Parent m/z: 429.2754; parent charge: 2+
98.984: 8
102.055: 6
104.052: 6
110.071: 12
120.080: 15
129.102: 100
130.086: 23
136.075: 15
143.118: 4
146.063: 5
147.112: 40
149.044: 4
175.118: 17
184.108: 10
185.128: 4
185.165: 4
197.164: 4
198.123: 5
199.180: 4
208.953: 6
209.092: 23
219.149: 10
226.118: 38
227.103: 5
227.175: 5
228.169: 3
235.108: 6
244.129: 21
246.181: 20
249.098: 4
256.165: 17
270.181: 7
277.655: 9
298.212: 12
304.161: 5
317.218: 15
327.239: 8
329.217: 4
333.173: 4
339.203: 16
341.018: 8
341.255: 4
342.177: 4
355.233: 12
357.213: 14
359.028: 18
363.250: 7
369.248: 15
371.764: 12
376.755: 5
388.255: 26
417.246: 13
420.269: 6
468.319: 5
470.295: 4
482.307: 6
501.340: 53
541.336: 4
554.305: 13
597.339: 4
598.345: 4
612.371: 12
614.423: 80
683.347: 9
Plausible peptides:
  DKLLAAVK 0.99
Calculated monoisotopic mass: 856.5382 Da
Mass error: -2.3 ppm
Intensity explained: 67%
Neutral mass: 856.536 Da
Residues the ladder does not order: none
Peak labels:
98.984: 8 ?
102.055: 6 ?
104.052: 6 ?
110.071: 12 ?
120.080: 15 ?
129.102: 100 y1-H2O
130.086: 23 y1-NH3
136.075: 15 ?
143.118: 4 ?
146.063: 5 ?
147.112: 40 y1
149.044: 4 ?
175.118: 17 ?
184.108: 10 ?
185.128: 4 internal-LA
185.165: 4 ?
197.164: 4 ?
198.123: 5 ?
199.180: 4 internal-LL-CO
208.953: 6 ?
209.092: 23 ?
219.149: 10 ?
226.118: 38 b2-H2O
227.103: 5 b2-NH3
227.175: 5 internal-LL
228.169: 3 y2-H2O
235.108: 6 ?
244.129: 21 b2
246.181: 20 y2
249.098: 4 ?
256.165: 17 internal-LAA
270.181: 7 ?
277.655: 9 ?
298.212: 12 internal-LLA
304.161: 5 ?
317.218: 15 y3
327.239: 8 ?
329.217: 4 a3
333.173: 4 ?
339.203: 16 b3-H2O
341.018: 8 ?
341.255: 4 ?
342.177: 4 ?
355.233: 12 internal-LAAV
357.213: 14 b3
359.028: 18 ?
363.250: 7 y7-NH3^2
369.248: 15 internal-LLAA
371.764: 12 y7^2
376.755: 5 ?
388.255: 26 y4
417.246: 13 ?
420.269: 6 precursor-H2O^2
468.319: 5 ?
470.295: 4 b4
482.307: 6 ?
501.340: 53 y5
541.336: 4 b5
554.305: 13 ?
597.339: 4 ?
598.345: 4 ?
612.371: 12 b6
614.423: 80 y6
683.347: 9 ?

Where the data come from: Organism: Homo sapiens. Experimental condition: material: retinal pigment epithelium, organelle-enriched fraction; clinical group: early AMD (Minnesota Grading System stage 2). Proteolysis was carried out with trypsin. Instrument | Orbitrap Fusion Lumos.